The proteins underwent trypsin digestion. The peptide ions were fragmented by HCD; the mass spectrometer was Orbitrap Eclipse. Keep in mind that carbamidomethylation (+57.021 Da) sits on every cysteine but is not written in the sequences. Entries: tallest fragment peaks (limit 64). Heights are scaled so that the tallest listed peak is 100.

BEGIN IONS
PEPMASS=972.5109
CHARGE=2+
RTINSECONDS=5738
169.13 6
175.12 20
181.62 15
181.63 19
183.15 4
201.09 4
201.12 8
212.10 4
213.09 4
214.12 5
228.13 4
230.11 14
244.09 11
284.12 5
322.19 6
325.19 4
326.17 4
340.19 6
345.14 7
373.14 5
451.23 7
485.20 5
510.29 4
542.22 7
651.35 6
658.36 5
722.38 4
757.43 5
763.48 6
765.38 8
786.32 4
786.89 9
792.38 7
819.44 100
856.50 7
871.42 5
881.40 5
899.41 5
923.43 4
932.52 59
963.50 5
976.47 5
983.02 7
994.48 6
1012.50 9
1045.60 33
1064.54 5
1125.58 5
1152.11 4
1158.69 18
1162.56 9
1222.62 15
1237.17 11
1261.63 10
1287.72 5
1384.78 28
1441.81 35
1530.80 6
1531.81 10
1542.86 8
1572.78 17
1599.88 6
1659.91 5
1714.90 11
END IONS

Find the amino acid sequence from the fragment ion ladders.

The 2+ precursor at m/z 972.5109 corresponds to a neutral mass of 1943.007 Da.

With water plus a proton (19.018) as the starting point, the y ladder from the C-terminus reads:
y1 175.12: +156.10 = R
y2 322.19: +147.07 = F
y3 451.23: +129.04 = E
y5 651.35: +200.12 = possibly L/I + S, or T + V (order not shown)
y6 722.38: +71.03 = A
y7 819.44: +97.06 = P
y8 932.52: +113.08 = L/I
y9 1045.60: +113.08 = L/I
y10 1158.69: +113.09 = L/I
y11 1287.72: +129.03 = E
y12 1384.78: +97.06 = P
y13 1441.81: +57.03 = G
y14 1542.86: +101.05 = T
y15 1599.88: +57.02 = G
y16 1714.90: +115.02 = D
Spacing between the final y ion and MH+: 229.11 = possibly Q + T (order not shown)

b series from the N-terminal end, starting value H+ (1.007):
b2 230.11: +229.10 = possibly Q + T (order not shown)
b3 345.14: +115.03 = D
b 786.32: +441.18 = a gap, not read here
b 899.41: +113.09 = L/I
b 1012.50: +113.09 = L/I
b 1125.58: +113.08 = L/I

Putting the steps together: (229.10 Da)DGTGPELLLPA(200.12 Da)EFR. This is not a full sequence. L is written for L/I.

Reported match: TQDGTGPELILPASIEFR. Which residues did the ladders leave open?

229.10: TQ, 229.106 by calculation
200.12: SI, 200.116 by calculation
The whole peptide comes to 1943.000 Da, against 1943.007 measured.

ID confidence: 99%
Marked peaks:
175.12,y1
201.12,SI internal
212.10,b2-18
213.09,b2-17
230.11,b2
284.12,GPE internal
322.19,y2
340.19,PEL internal
345.14,b3
451.23,y3
485.20,b5-18
542.22,b6-18
651.35,y5
722.38,y6
786.32,b8
819.44,y7
871.42,a9
881.40,b9-18
899.41,b9
932.52,y8
963.50,precursor-18^2+
994.48,b10-18
1012.50,b10
1045.60,y9
1125.58,b11
1158.69,y10
1287.72,y11
1384.78,y12
1441.81,y13
1542.86,y14
1599.88,y15
1714.90,y16
Likely interfering peptide: DQEPDVVQELLQDSSDK, charge 2, m/z 972.96; its peaks: b2 244.09, b3 373.14, y7 792.38, y10 1162.56, y11 1261.63, y14 1572.78